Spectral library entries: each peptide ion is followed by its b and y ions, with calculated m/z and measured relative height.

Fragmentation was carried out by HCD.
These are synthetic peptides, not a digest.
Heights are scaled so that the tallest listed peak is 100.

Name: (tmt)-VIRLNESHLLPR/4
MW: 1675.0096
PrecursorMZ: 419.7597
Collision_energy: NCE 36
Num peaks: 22
175.119 73 y1
272.172 98 y2
299.716 9 b3++
318.203 12 y5++
329.239 23 b1
356.258 2 b4++
361.719 3 y6++
385.256 75 y3
393.566 5 b8+++
413.279 28 b5++
442.323 8 b2
477.800 73 b6++
483.262 2 y8++
498.340 100 y4
521.316 93 b7++
589.846 64 b8++
635.399 9 y5
646.388 3 b9++
674.396 5 y11++
722.431 3 y6
954.593 8 b6
1041.625 12 b7

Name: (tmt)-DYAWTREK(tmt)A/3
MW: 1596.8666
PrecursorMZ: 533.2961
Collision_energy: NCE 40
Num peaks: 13
345.197 58 b1
366.732 5 y4++
417.256 6 y5++
447.313 40 y2
508.260 45 b2
510.295 32 y6++
511.766 18 b6++
545.814 12 y7++
576.355 45 y3
579.298 100 b3
627.346 83 y8++
765.377 22 b4
866.425 8 b5

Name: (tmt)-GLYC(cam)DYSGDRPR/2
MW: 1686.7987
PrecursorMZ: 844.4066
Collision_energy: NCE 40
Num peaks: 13
175.119 45 y1
272.172 100 y2
287.192 70 b1
400.276 57 b2
428.273 47 y3
563.339 35 b3
708.824 7 b10++
723.370 10 b4
757.351 11 b11++
838.397 91 b5
850.417 23 y7
1001.460 12 b6
1260.540 28 b9

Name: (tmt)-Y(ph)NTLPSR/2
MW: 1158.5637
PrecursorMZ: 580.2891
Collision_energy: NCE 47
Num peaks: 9
175.119 100 y1
262.151 12 y2
359.204 78 y3
472.288 22 y4
473.200 30 b1
573.336 10 y5
587.243 53 b2
688.290 43 b3
801.375 10 b4

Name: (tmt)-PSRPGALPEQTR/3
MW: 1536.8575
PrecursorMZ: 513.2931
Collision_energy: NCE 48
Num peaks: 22
175.119 100 y1
276.167 14 y2
285.682 13 b3++
315.664 11 y5++
327.223 1 b1
362.719 8 b5++
398.237 30 b6++
404.225 41 y3
414.255 17 b2
454.779 44 b7++
503.306 9 b8++
533.268 22 y4
567.827 21 b9++
630.321 76 y5
724.430 11 b5
743.405 11 y6
795.467 4 b6
814.442 6 y7
871.463 11 y8
908.552 4 b7
968.516 42 y9
1134.647 2 b9

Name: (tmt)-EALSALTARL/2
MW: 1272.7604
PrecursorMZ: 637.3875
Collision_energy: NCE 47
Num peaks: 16
132.102 3 y1
288.203 13 y2
359.213 92 b1
430.250 85 b2
458.285 4 y9++
460.288 12 y4
543.334 60 b3
571.840 5 b9++
573.372 5 y5
630.366 100 b4
644.409 5 y6
701.403 92 b5
731.441 16 y7
814.487 21 b6
844.525 4 y8
915.562 18 y9

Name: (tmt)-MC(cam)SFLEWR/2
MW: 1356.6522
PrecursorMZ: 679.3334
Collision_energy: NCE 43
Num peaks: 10
175.119 58 y1
361.198 100 y2
490.241 3 y3
521.241 20 b2
603.325 5 y4
608.273 38 b3
755.342 55 b4
837.425 8 y6
868.426 27 b5
997.456 27 y7

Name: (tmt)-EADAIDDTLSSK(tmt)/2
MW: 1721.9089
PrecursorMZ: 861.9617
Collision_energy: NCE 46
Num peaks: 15
359.213 40 b1
376.276 14 y1
430.250 14 b2
463.308 12 y2
545.277 100 b3
550.340 13 y3
616.314 30 b4
663.424 4 y4
729.398 6 b5
764.472 6 y5
844.425 11 b6
879.498 3 y6
959.452 16 b7
994.525 2 y7
1060.500 3 b8

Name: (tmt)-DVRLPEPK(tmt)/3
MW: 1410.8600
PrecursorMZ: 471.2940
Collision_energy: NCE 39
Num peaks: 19
237.168 11 y2++
300.687 39 b3++
345.197 43 b1
350.216 3 y4++
357.229 3 b4++
376.276 16 y1
405.755 2 b5++
406.758 1 y5++
444.266 11 b2
470.277 30 b6++
473.328 100 y2
484.808 2 y6++
518.803 2 b7++
534.342 86 y7++
600.367 2 b3
602.371 5 y3
699.424 16 y4
812.508 3 y5
939.546 2 b6

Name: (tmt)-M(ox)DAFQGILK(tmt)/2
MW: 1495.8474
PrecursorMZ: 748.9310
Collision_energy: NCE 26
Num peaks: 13
376.276 83 y1
377.206 17 b1
489.360 50 y2
492.233 67 b2
659.465 50 y4
710.338 33 b4
787.524 33 y5
838.397 33 b5
934.592 33 y6
1005.629 100 y7
1008.502 33 b7
1120.656 33 y8
1121.586 33 b8

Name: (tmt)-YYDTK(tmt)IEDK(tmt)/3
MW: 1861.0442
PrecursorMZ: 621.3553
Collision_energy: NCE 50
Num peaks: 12
376.276 93 y1
393.234 79 b1
491.303 24 y2
545.847 1 y5++
556.297 27 b2
565.318 2 b5++
596.371 2 y6++
620.345 26 y3
671.324 100 b3
686.382 2 b7++
733.429 19 y4
772.371 17 b4

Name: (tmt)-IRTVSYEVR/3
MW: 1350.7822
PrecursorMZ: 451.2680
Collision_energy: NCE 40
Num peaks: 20
175.119 91 y1
250.181 19 b2++
274.187 100 y2
300.705 6 b3++
343.254 18 b1
350.239 3 b4++
393.755 21 b5++
403.230 15 y3
475.287 14 b6++
499.355 1 b2
505.275 2 y8++
539.808 21 b7++
566.293 14 y4
589.343 3 b8++
653.325 33 y5
752.394 8 y6
786.503 4 b5
853.441 9 y7
949.567 3 b6
1078.609 2 b7

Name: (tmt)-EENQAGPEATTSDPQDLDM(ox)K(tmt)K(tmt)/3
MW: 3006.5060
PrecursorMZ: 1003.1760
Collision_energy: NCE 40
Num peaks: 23
359.213 40 b1
367.270 10 y2++
376.276 31 y1
440.788 6 y3++
488.255 41 b2
554.844 6 y5++
602.298 53 b3
724.913 11 y8++
730.357 100 b4
733.534 11 y2
801.394 85 b5
858.415 86 b6
880.569 3 y3
955.468 4 b7
995.596 2 y4
1084.511 28 b8
1108.680 2 y5
1155.548 17 b9
1256.596 6 b10
1357.643 3 b11
1444.675 2 b12
1448.818 5 y8
1559.702 22 b13

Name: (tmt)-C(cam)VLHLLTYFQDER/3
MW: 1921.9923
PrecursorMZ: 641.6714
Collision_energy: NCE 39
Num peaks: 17
175.119 29 y1
304.162 41 y2
370.210 46 b4++
390.201 22 b1
419.188 2 y3
426.752 8 b5++
483.294 2 b6++
489.269 51 b2
547.247 3 y4
602.353 100 b3
694.315 9 y5
739.412 16 b4
852.496 2 b5
857.379 10 y6
958.427 20 y7
1071.510 16 y8
1184.595 6 y9